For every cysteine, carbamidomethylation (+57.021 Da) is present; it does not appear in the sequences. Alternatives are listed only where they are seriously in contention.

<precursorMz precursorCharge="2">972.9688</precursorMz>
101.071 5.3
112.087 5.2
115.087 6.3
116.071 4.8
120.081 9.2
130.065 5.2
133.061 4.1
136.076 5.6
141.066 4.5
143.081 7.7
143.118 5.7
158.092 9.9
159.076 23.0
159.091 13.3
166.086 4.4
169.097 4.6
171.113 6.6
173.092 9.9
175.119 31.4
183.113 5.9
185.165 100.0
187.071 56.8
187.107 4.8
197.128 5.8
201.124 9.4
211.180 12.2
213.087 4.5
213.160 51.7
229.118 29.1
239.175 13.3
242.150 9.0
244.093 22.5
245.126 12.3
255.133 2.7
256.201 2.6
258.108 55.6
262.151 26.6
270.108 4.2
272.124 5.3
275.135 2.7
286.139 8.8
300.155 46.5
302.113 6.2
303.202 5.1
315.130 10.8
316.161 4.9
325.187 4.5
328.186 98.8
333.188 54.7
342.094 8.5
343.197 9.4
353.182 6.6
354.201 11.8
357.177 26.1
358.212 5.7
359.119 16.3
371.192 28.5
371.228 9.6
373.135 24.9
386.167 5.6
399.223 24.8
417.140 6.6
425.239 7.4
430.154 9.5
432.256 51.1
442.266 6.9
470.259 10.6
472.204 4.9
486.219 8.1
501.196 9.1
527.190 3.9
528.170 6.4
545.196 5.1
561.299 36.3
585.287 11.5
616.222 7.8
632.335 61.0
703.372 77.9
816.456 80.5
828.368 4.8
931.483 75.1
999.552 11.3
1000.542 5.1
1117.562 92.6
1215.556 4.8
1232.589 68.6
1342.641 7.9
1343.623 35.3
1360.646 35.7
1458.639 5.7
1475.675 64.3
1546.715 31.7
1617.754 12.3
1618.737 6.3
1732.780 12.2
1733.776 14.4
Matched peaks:
175.119 y(1) +R
262.151 y(2) +S
333.188 y(3) +A
432.256 y(4) +V
561.299 y(5) +E
632.335 y(6) +A
703.372 y(7) +A
816.456 y(8) +L
931.483 y(9) +D
1117.562 y(10) +W
1232.589 y(11) +D
1360.646 y(12) +Q
1475.675 y(13) +D
1546.715 y(14) +A
1617.754 y(15) +A
1732.780 y(16) +D
213.160 b(2) +VL
328.186 b(3) +D
399.223 b(4) +A
470.259 b(5) +A
585.287 b(6) +D
828.368 b(8) +QD
158.092 y(1)-NH3
245.126 y(2)-NH3
316.161 y(3)-NH3
1215.556 y(11)-NH3
1342.641 y(12)-H2O
1343.623 y(12)-NH3
1458.639 y(13)-NH3
185.165 a(2)
371.228 a(4)
442.266 a(5)
115.087 AA-CO internal
141.066 AS-H2O internal
143.081 AA internal
143.118 VA-CO internal
159.076 AS internal
171.113 VA internal
187.071 DA internal
201.124 LD-CO internal
229.118 LD internal
244.093 DQ internal
258.108 DAA internal
272.124 AAE internal
300.155 LDA internal
302.113 DW internal
315.130 ADQ internal
359.119 DQD internal
371.192 LDAA internal
373.135 DAAD internal
386.167 AADQ internal
417.140 DWD internal
430.154 ADQD internal
545.196 DQDW internal
101.071 immonium Q
112.087 immonium R-NH3
159.091 immonium W
1733.776 y(16) iso1
First choice: VLDAADQDWDLAAEVASR
Estimated confidence: almost certain
Precursor error: +0.3 ppm
Share of listed intensity explained: 86%
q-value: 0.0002
Stretches of unproven order: V1-L2

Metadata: Origin (species): Synechococcus elongatus PCC 7942 = FACHB-805. Isolated thylakoid membranes digested in-solution with trypsin (Rapigest, ammonium bicarbonate), C18 StageTip desalting; nanoLC-MS/MS on a Q Exactive in data-dependent top-10 mode; label-free quantification in Progenesis QI. The sample: strain: PCC 7942; material: isolated thylakoid membranes; genotype: wild type; medium: BG11; treatment: growth light (40 µmol photons m-2 s-1); time: 14 days. The digestion used trypsin. Mass spectrometer used: Q Exactive.